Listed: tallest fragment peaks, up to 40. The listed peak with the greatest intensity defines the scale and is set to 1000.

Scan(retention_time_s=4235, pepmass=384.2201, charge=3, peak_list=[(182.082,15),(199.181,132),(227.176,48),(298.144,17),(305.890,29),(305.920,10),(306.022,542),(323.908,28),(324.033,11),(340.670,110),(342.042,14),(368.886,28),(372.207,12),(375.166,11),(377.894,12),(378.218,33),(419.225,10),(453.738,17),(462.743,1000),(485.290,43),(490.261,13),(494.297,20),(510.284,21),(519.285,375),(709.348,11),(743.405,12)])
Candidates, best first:
1) LISKIREEY - 50%
2) LLSKIREEY - 50%
Assigned peaks under the best match: [(182.082, "y1"), (199.181, "a2"), (227.176, "b2"), (378.218, "parent-H2O^3+"), (419.225, "y6^2+"), (453.738, "y7-H2O^2+"), (462.743, "y7^2+"), (485.290, "b8^2+"), (510.284, "y8-H2O^2+"), (519.285, "y8^2+"), (709.348, "y5")]

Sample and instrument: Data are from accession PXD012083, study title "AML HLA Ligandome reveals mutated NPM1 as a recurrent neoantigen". Origin (species): Homo sapiens. The sample: material: peripheral blood mononuclear cells; clinical group: acute myeloid leukemia; extract: HLA-bound peptides (immunoprecipitation). The workflow contained no protease digestion step. The method of fragmentation was CID.